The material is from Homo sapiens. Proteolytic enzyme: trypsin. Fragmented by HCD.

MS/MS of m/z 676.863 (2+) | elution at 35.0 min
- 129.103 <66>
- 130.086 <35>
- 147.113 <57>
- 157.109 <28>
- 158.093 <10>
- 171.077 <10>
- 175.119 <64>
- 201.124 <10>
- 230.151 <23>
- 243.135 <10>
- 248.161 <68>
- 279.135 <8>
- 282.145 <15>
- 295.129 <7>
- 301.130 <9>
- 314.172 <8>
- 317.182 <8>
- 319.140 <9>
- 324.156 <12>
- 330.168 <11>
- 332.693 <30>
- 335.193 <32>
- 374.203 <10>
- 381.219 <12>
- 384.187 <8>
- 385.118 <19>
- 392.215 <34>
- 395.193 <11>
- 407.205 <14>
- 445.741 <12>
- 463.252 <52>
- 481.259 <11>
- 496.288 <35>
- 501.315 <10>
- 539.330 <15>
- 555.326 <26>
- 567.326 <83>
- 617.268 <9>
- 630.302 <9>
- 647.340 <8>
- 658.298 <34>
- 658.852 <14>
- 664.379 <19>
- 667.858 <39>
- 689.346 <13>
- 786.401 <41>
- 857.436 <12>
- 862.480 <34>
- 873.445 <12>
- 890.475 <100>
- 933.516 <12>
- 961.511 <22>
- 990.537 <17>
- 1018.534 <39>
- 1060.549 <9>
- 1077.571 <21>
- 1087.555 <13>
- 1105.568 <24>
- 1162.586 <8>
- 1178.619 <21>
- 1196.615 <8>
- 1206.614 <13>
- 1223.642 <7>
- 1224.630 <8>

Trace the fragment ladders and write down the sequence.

At charge 2+, a precursor m/z of 676.863 gives a neutral mass of 1351.711 Da.

Beginning at water plus a proton (19.018), read the y ions from the C-terminus:
y1 147.113: +128.095 = K
y2 248.161: +101.048 = T
y3 335.193: +87.032 = S
y4 392.215: +57.022 = G
y5 463.252: +71.037 = A
y7 689.346: +226.094 = possibly E + P (order not shown)
y8 786.401: +97.055 = P
y9 857.436: +71.035 = A
y? 1196.615: +339.179 = a gap, not read here
From the final y ion to the full peptide (MH+): 156.10 = R

b ladder as read from the N-terminus, with a proton (1.007) as the base:
b? 496.288: +495.281 = a gap, not read here
b? 567.326: +71.038 = A
b? 664.379: +97.053 = P
b? 890.475: +226.096 = possibly E + P (order not shown)
b? 961.511: +71.036 = A
b? 1018.534: +57.023 = G
b? 1105.568: +87.034 = S
b? 1206.614: +101.046 = T
From: last b ion; to: whole peptide (MH+ - H2O); difference: 128.09 = K

Together the steps give R(339.179 Da)AP(226.096 Da)AGSTK, with each open stretch written as its mass.

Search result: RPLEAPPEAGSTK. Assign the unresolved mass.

339.179 = PLE (calculated 339.179)
226.096 = PE (calculated 226.095)
The whole peptide comes to 1351.710 Da, against 1351.711 measured.

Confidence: confident, 99%
What each peak is: {"y1-H2O": 129.103, "y1-NH3": 130.086, "y1": 147.113, "y2-H2O": 230.151, "internal-LE": 243.135, "y2": 248.161, "internal-LEA": 314.172, "y3-H2O": 317.182, "internal-PPE": 324.156, "b6^2+": 332.693, "y3": 335.193, "y4-H2O": 374.203, "b7^2+": 381.219, "y4": 392.215, "internal-EAPP": 395.193, "b8^2+": 445.741, "y5": 463.252, "b9^2+": 481.259, "b4": 496.288, "a5": 539.330, "b5": 567.326, "b6": 664.379, "p-H2O^2+": 667.858, "y7": 689.346, "y8": 786.401, "y9": 857.436, "a8": 862.480, "b8-NH3": 873.445, "b8": 890.475, "a9": 933.516, "b9": 961.511, "a10": 990.537, "b10": 1018.534, "a11": 1077.571, "b11-H2O": 1087.555, "b11": 1105.568, "a12": 1178.619, "y12": 1196.615, "b12": 1206.614}